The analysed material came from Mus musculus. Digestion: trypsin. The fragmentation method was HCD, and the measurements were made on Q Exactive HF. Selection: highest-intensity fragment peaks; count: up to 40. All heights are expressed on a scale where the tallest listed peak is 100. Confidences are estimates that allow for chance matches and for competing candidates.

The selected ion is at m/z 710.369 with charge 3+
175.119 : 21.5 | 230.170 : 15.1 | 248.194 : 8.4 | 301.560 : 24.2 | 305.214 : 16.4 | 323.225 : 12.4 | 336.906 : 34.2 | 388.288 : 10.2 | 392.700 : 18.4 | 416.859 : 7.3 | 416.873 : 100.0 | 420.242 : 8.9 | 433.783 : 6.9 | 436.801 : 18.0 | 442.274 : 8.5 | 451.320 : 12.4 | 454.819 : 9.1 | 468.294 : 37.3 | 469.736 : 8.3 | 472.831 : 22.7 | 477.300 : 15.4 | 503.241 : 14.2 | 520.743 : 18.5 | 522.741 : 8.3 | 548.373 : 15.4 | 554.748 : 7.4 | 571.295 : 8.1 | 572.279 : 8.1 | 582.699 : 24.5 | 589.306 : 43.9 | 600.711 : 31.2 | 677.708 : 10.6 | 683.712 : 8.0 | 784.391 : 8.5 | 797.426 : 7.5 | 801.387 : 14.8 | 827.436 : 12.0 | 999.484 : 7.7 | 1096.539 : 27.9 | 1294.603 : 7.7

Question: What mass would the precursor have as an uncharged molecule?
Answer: That works out to 2128.085 Da: (m/z − 1.00728) × 3.

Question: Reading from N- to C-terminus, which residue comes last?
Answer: Residue: arginine (R).

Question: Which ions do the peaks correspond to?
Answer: y1+ +R = 175.119, y6+ = 589.306, y8+ +PD = 801.387, y10+ +PT = 999.484, y11+ +P = 1096.539, b2++ +[+304.2071]-K[+304.2071]E = 433.783, y6-H2O+ = 571.295, y6-NH3+ = 572.279, y13-H3PO4+ = 1294.603, b3-H3PO4++ = 468.294, prec-H3PO4+++ = 677.708, whole tag = 305.214

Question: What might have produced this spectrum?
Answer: [+304.2071]-K[+304.2071]ES[+79.9663]PPTPDQGAASR
Reliability: 99%

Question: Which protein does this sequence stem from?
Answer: Serine/threonine-protein kinase PAK 5 (Pak5, Q8C015), residues 102 to 115.

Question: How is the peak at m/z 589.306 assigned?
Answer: The ion y6+ accounts for m/z 589.306: the last 6 residues (QGAASR), charge 1+.

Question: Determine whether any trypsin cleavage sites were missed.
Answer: 1, on the C-terminal side of K1.